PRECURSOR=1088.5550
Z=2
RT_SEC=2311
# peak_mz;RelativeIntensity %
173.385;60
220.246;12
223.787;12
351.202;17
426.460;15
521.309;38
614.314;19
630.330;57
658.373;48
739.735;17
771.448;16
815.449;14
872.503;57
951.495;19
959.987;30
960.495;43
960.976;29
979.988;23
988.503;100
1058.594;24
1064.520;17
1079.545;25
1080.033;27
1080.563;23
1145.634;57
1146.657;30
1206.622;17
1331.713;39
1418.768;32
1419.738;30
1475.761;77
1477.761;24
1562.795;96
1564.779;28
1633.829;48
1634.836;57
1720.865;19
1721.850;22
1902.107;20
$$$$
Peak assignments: 351.202: y3+ +GFK, 521.309: y5+ +GL, 658.373: y6+ +H, 771.448: y7+ +L, 872.503: y8+ +T, 1058.594: y10+ +SV, 1145.634: y11+ +S, 1331.713: y12+ +W, 1475.761: y14+ +GS, 1562.795: y15+ +S, 1633.829: y16+ +A, 1720.865: y17+ +S, 959.987: y19++ +PT, 988.503: y20++ +G, 614.314: b7+, 979.988: y20-NH3++, 1079.545: p-H2O++, 1080.033: p-NH3++, 960.495: y19++ iso1, 1634.836: y16+ iso1
Suggested sequence: SLGPTSASGSWSSVTLHGLGFK [99%]
Elemental formula: C97H150N26O31
Monoisotopic mass: 2175.0960 Da
Mass error: -0.3 ppm
Matched intensity: 64%
Measured neutral mass: 2175.095 Da

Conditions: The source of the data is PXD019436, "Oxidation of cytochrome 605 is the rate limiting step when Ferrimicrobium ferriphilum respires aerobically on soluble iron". The biological material was derived from Ferrimicrobium acidiphilum DSM 19497. Recorded for this sample: strain: DSM 19497; material: cells. Proteins were proteolysed with trypsin. Mass spectrometer Orbitrap Fusion, fragmentation HCD.